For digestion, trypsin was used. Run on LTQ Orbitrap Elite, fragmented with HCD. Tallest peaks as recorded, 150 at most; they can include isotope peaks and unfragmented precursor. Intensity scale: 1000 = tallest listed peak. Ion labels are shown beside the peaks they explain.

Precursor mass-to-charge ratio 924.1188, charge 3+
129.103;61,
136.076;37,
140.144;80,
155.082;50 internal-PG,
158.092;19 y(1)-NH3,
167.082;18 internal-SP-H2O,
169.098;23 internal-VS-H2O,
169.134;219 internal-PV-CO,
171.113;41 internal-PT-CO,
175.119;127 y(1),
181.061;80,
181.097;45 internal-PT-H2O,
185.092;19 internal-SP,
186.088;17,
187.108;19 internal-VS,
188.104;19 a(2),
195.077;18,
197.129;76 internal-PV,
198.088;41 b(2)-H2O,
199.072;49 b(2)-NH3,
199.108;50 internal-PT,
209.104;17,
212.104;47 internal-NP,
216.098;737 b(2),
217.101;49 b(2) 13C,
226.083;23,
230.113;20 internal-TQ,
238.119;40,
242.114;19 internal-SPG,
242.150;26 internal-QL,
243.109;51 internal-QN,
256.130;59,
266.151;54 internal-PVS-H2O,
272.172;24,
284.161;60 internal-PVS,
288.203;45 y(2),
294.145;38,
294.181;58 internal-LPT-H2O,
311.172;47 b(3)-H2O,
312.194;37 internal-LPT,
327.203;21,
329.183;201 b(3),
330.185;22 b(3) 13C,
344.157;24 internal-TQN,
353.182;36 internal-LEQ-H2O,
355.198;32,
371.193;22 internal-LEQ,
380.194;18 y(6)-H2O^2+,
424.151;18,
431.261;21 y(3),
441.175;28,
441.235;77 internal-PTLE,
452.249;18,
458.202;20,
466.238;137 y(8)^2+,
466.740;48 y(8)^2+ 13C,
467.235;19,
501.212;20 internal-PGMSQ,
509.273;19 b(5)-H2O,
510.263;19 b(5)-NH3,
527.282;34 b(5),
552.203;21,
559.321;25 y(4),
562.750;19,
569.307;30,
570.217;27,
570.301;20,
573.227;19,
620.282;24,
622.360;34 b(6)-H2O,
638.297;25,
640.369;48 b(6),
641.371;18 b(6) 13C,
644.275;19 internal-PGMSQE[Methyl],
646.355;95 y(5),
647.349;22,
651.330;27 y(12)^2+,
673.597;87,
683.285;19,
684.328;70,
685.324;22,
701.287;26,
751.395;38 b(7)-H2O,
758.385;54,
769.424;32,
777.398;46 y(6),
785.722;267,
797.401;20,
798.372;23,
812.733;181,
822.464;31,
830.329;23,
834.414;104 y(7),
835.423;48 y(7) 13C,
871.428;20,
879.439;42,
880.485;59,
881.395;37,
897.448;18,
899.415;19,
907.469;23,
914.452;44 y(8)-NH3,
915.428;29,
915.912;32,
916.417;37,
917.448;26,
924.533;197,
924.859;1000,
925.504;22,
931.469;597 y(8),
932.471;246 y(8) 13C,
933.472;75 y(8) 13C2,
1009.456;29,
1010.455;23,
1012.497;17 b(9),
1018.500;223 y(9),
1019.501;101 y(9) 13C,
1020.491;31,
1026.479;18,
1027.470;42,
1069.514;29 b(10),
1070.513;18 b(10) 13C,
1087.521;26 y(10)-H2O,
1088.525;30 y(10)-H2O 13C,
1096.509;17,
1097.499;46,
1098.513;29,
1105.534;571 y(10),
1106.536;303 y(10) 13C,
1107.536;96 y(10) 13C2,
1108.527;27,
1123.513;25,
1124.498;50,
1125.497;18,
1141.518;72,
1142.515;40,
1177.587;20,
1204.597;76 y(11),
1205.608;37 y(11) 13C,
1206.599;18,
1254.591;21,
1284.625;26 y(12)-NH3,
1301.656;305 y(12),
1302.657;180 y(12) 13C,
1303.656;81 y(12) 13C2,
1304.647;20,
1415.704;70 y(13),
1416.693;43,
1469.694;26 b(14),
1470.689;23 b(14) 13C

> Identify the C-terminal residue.
R (arginine).

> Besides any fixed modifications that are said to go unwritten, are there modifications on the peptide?
Yes, it has methylation on E24.

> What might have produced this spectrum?
SQLPTLEQDGGTQNPVSSPGMSQE[Methyl]LR (0.90)

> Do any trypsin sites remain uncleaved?
There are none.

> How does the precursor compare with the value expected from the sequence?
The calculated m/z is 924.1153, so the error is +3.8 ppm.

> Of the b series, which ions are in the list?
b2, b3, b5, b6, b9, b10 and b14.